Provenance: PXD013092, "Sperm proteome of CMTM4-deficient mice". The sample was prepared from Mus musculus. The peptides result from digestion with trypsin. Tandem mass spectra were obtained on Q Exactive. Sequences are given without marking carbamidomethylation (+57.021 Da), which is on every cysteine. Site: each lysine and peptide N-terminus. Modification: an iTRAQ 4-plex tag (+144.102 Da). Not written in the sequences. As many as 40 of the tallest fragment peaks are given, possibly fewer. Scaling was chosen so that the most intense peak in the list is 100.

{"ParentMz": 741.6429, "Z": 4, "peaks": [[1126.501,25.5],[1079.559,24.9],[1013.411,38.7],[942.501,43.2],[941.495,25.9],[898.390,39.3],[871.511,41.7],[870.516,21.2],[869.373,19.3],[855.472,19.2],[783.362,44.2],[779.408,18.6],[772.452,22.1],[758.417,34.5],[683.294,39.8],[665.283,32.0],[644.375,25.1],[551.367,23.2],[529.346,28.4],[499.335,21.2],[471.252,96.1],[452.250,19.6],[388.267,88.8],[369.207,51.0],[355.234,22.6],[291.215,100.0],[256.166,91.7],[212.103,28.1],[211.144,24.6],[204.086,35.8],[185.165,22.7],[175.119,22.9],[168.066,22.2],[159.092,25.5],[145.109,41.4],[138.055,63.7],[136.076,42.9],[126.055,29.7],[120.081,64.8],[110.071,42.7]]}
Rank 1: VIHENFGIVEGLMTTVHSYTATQK
Probability correct: 0.90
Formula: C127[13C]6H211N33[15N]2O39S
Precursor error: -1.4 ppm
Bond coverage: 6 of 23
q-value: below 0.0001
Species: Mus musculus
Neutral mass: 2962.542 Da
Order not fixed by the main ion series: V1-N5, F6-G7, I8-V16, Y19-Q23
Annotated peaks:
y(1)	291.215
b(7)^2	471.252
immonium F	120.081
b(5)^2	369.207
y(7)	942.501
immonium Y	136.076
immonium H	110.071
whole tag	145.109
b(7)	941.495
y(8)	1079.559
y(6)	855.472